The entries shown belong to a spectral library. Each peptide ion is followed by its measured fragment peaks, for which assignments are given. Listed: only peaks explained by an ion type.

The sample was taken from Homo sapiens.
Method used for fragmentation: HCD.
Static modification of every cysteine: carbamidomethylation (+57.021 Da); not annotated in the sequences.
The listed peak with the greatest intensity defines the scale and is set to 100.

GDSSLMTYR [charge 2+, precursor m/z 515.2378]
• <136.076, 22> (imm. Y)
• <145.061, 8> (a2)
• <157.060, 4> (internal SS-H2O)
• <158.092, 4> (y1-NH3)
• <173.056, 17> (b2)
• <173.128, 12> (internal SL-CO)
• <175.072, 5> (internal SS)
• <175.119, 25> (y1)
• <201.124, 6> (internal SL)
• <242.077, 8> (b3-H2O)
• <260.088, 7> (b3)
• <265.118, 11> (internal TY)
• <321.155, 5> (y2-NH3)
• <329.109, 14> (b4-H2O)
• <338.182, 10> (y2)
• <439.229, 44> (y3)
• <552.260, 6> (y4-H2O)
• <570.270, 100> (y4)
• <683.353, 55> (y5)
• <752.376, 5> (y6-H2O)
• <770.384, 34> (y6)
• <857.418, 26> (y7)
Confidence: very high, 99%

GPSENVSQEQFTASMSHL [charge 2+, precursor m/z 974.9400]
• <110.071, 11> (imm. H)
• <120.081, 6> (imm. F)
• <127.086, 8> (a2)
• <155.081, 10> (b2)
• <224.103, 9> (b3-H2O)
• <225.097, 8> (internal SH)
• <242.112, 7> (b3)
• <269.160, 12> (y2)
• <296.123, 7> (internal PSE-H2O)
• <314.134, 7> (internal PSE)
• <343.160, 5> (a4)
• <353.145, 9> (b4-H2O)
• <356.193, 27> (y3)
• <371.155, 8> (b4)
• <468.174, 19> (b5-NH3)
• <487.234, 9> (y4)
• <556.269, 8> (a6)
• <566.263, 7> (b6-H2O)
• <567.240, 48> (b6-NH3)
• <574.264, 34> (y5)
• <584.266, 20> (b6)
• <645.302, 21> (y6)
• <746.348, 26> (y7)
• <799.353, 7> (b8)
• <893.418, 28> (y8)
• <1021.463, 23> (y9)
• <1038.459, 7> (b10-H2O)
• <1150.516, 24> (y10)
• <1261.562, 7> (y11-NH3)
• <1278.578, 19> (y11)
• <1347.590, 8> (y12-H2O)
• <1365.604, 100> (y12)
• <1464.687, 10> (y13)
• <1578.700, 8> (y14)
Confidence: very high, 99%

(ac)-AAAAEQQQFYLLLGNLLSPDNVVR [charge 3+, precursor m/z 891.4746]
• <185.092, 68> (b2)
• <199.181, 6> (internal LL-CO)
• <201.087, 6> (internal AE)
• <201.123, 5> (internal LS)
• <213.087, 4> (internal PD)
• <214.118, 4> (internal NV)
• <227.175, 6> (internal LL)
• <228.134, 17> (a3)
• <256.129, 100> (b3)
• <272.124, 5> (internal AAE)
• <274.187, 5> (y2)
• <285.156, 12> (internal LGN)
• <311.136, 3> (internal AEQ-H2O)
• <327.167, 51> (b4)
• <329.145, 5> (internal AEQ)
• <343.161, 5> (internal AAAE)
• <385.184, 3> (internal QQQ)
• <398.239, 5> (internal LLGN)
• <439.196, 3> (internal QFY)
• <456.208, 14> (b5)
• <487.304, 19> (y4)
• <567.258, 3> (internal QQFY)
• <584.268, 4> (b6)
• <602.330, 3> (y5)
• <699.380, 53> (y6)
• <712.321, 6> (b7)
• <786.411, 78> (y7)
• <840.380, 9> (b8)
• <899.494, 75> (y8)
• <987.453, 20> (b9)
• <1012.581, 11> (y9)
• <1109.599, 3> (y10-NH3)
• <1126.621, 14> (y10)
• <1166.618, 8> (y11-NH3)
• <1183.643, 45> (y11)
• <1263.609, 3> (b11)
• <1279.688, 4> (y12-NH3)
• <1296.725, 15> (y12)
• <1409.818, 8> (y13)
Confidence: very high, 99%

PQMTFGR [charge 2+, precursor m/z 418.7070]
• <120.081, 1> (imm. F)
• <158.093, 1> (y1-NH3)
• <175.119, 4> (y1)
• <198.124, 13> (a2)
• <226.119, 65> (b2)
• <232.141, 5> (y2)
• <357.159, 7> (b3)
• <362.186, 1> (y3-NH3)
• <379.210, 7> (y3)
• <410.196, 3> (p-NH3++)
• <480.257, 28> (y4)
• <593.290, 4> (y5-H2O)
• <611.297, 100> (y5)
• <721.351, 4> (y6-H2O)
• <722.331, 15> (y6-NH3)
• <739.356, 28> (y6)
Confidence: very high, 99%